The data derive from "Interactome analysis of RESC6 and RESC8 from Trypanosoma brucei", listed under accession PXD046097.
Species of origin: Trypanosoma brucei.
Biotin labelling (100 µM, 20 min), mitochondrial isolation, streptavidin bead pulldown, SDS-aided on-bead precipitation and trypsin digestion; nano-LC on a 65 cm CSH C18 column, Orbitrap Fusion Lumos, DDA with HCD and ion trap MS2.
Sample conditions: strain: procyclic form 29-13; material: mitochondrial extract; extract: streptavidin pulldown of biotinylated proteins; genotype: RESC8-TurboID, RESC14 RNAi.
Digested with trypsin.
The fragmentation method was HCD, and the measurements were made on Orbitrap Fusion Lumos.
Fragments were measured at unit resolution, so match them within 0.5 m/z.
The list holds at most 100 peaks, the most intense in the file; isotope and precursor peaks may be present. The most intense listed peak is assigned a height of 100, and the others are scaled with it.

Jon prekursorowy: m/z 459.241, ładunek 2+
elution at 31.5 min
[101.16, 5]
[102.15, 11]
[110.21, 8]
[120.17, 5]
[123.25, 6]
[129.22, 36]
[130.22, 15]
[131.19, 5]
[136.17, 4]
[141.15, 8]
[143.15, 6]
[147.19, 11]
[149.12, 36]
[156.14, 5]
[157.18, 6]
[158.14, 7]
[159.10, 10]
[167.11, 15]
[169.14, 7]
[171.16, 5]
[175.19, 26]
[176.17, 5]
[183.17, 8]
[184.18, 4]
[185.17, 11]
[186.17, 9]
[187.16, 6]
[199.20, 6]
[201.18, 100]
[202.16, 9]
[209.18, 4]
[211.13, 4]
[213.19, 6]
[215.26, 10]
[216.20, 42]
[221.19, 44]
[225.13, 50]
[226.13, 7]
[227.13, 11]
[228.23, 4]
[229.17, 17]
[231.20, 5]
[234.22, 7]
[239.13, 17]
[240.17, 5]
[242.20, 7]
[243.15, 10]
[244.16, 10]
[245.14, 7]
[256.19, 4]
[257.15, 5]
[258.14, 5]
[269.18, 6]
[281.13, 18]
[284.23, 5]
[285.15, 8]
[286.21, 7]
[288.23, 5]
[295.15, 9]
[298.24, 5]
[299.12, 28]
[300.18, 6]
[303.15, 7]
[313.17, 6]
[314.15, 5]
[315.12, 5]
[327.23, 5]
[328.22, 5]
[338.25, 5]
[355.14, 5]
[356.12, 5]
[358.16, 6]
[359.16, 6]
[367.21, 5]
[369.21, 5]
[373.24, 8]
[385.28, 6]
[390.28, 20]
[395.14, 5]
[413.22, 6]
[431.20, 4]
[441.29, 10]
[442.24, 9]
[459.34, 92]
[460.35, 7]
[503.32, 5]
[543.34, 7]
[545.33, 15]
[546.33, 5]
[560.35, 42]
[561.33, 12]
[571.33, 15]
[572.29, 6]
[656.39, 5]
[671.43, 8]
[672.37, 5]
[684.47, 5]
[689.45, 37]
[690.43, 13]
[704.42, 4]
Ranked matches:
#1 EVEGQLSR: 70%
#2 EVEQKER: 25%
Assignments, assuming the first: 102.15 is a1, 175.19 is y1, 201.18 is a2, 211.13 is b2-H2O, 229.17 is b2, 503.32 is y4, 560.35 is y5, 561.33 is y5 isotope, 656.39 is b6, 671.43 is y6-H2O, 689.45 is y6, 690.43 is y6 isotope